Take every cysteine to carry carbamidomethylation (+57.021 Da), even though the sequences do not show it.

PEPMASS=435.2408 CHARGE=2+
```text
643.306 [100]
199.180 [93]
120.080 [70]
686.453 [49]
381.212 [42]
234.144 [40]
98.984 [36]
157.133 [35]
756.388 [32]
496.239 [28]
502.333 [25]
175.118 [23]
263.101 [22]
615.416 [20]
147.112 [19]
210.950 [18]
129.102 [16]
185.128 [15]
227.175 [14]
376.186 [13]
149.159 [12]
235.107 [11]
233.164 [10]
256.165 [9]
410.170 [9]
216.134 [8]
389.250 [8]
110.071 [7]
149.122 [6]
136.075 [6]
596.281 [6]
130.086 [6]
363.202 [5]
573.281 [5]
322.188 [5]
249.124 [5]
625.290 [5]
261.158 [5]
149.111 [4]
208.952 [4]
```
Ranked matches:
* LLFDFSK - very high, 99%
PTMs: none | Formula: C43H64N8O11 | Mass error: -2.8 ppm | Bonds covered: 6 of 6 | Species: Homo sapiens | Residues whose order the peaks leave open: none
Assignments: 147.112 = y1 | 234.144 = y2 | 381.212 = y3 | 496.239 = y4 | 643.306 = y5 | 756.388 = y6 | 227.175 = b2 | 129.102 = y1-H2O | 130.086 = y1-NH3 | 216.134 = y2-H2O | 363.202 = y3-H2O | 625.290 = y5-H2O | 199.180 = a2 | 233.164 = int. LF-CO | 235.107 = int. FS | 261.158 = int. LF | 263.101 = int. FD | 376.186 = int. LFD | 410.170 = int. FDF | 120.080 = imm(F)
Probably co-isolated: ALAILTLR/2 at m/z 435.79, with 175.118 = y1 | 185.128 = b2 | 256.165 = b3 | 389.250 = y3 | 502.333 = y4 | 615.416 = y5 | 686.453 = y6

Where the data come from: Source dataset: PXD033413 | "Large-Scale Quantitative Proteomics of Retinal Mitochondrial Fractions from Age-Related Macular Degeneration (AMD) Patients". Source organism: Homo sapiens. The sample: material: retinal pigment epithelium, organelle-enriched fraction; clinical group: early AMD (Minnesota Grading System stage 2). The digestion used trypsin. Instrument | Orbitrap Fusion Lumos.